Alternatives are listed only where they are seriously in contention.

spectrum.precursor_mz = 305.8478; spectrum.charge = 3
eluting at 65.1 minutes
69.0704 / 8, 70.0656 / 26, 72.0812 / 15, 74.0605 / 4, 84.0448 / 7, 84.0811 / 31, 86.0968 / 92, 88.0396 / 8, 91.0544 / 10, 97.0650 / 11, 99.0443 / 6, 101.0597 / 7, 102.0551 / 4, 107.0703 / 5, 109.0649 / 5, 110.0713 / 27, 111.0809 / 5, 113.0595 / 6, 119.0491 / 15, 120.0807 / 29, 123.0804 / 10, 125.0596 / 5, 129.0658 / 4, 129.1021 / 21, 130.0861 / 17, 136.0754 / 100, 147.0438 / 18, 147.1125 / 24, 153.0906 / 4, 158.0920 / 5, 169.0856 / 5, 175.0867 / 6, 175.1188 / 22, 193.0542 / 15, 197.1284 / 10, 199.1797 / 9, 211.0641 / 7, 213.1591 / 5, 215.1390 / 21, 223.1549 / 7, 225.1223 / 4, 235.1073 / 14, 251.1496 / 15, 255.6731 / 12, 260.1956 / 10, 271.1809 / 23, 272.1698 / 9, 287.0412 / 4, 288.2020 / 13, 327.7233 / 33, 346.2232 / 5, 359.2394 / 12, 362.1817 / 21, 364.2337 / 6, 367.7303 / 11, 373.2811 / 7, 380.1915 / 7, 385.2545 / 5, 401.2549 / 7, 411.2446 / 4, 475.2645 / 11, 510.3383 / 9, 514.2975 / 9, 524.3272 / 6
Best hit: YEIHLIK, very high
Bond coverage: 4 of 6 | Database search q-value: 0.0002 | Protein match: Neural cell adhesion molecule L1 (L1cam, P11627) | Order taken from the database: Y1-I3
Labelled peaks: y_1+ at 147.1125 | y_1++ at 74.0605 | y_2+ at 260.1956 | y_3+ at 373.2811 | y_4+ at 510.3383 | y_4++ at 255.6731 | y_1-H2O+ at 129.1021 | y_1-NH3+ at 130.0861 | y_6-H2O++ at 367.7303 | internal EIH-H2O at 362.1817 | internal IHL at 364.2337 | internal EIH at 380.1915 | immonium E-H2O at 84.0448 | immonium K-NH3 at 84.0811 | immonium L/I at 86.0968 | immonium E at 102.0551 | immonium H at 110.0713 | immonium Y at 136.0754

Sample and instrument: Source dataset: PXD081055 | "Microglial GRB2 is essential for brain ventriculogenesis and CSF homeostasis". organism=Mus musculus. Sample conditions: material: whole brain; genotype: wild type (Grb2 fl/fl control). Cleavage enzyme: trypsin. Measured on Q Exactive Plus (HCD).